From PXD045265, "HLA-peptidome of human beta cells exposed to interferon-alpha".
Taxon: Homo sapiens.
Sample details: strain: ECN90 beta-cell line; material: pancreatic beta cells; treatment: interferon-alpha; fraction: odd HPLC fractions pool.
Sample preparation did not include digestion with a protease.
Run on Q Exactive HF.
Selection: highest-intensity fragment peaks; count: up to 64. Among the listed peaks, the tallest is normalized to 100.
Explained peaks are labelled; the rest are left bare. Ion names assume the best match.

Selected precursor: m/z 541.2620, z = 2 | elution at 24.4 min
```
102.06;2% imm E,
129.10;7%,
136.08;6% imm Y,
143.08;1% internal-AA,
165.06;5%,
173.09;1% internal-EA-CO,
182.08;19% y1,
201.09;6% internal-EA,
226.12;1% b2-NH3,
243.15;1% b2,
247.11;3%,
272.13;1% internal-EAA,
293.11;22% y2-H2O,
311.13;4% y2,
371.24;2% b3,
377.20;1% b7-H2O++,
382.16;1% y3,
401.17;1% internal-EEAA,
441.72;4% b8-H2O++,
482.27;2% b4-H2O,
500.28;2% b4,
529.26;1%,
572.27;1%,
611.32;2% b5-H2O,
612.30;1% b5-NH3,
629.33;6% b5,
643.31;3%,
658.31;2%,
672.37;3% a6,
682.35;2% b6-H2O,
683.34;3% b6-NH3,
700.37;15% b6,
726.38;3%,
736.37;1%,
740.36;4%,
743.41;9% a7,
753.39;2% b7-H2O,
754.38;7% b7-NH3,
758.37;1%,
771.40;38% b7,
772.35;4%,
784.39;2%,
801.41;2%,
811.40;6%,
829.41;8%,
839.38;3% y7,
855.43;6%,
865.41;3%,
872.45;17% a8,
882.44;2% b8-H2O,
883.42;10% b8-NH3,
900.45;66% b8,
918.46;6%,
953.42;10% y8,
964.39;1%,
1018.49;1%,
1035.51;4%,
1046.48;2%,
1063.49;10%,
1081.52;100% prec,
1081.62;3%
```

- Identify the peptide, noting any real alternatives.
  #1 KNKEEAAEY, 0.99

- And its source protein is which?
  Small ribosomal subunit protein eS6 (RPS6, P62753), residues 201 to 209.